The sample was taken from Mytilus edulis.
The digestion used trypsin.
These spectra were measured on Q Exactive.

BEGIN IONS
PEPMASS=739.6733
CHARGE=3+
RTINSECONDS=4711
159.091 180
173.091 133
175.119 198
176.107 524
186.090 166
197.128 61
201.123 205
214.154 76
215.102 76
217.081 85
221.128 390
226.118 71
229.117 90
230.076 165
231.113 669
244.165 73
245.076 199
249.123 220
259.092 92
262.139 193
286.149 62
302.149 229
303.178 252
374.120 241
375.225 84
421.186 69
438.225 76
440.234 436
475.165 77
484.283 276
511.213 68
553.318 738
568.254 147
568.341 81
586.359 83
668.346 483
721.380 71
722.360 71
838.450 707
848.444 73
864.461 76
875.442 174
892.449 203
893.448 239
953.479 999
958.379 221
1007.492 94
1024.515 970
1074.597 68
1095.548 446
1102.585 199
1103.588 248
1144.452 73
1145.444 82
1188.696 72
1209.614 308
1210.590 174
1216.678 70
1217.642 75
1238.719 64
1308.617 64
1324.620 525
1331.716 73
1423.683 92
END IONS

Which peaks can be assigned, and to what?
- y_1 +R, 175.119
- y_2 +Q, 303.178
- y_3 +H, 440.234
- y_4 +I, 553.318
- y_5 +D, 668.346
- y_7 +VA, 838.450
- y_8 +D, 953.479
- y_9 +A, 1024.515
- y_10 +A, 1095.548
- y_12 +DN, 1324.620
- y_13 +V, 1423.683
- b_2 +FT, 249.123
- y_2-NH3, 286.149
- y_6-H2O, 721.380
- y_6-NH3, 722.360
- y_9-NH3, 1007.492
- b_2-H2O, 231.113
- b_3-H2O, 302.149
- a_2, 221.128
- int(TA), 173.091
- int(EV-CO), 201.123
- int(VD), 215.102
- int(TD), 217.081
- int(EV), 229.117
- int(DN), 230.076
- int(DE), 245.076
- int(EE), 259.092
- int(DEE), 374.120
- int(TDEE), 475.165

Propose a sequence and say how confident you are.
FTATDEEVDNAADVADIHQR [99%]

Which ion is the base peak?
The ion y_8 accounts for m/z 953.479: the last 8 residues (DVADIHQR), charge 1+.

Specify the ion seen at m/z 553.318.
The peak at m/z 553.318 is assigned to y_4, which represents the last 4 residues (IHQR), charge 1+.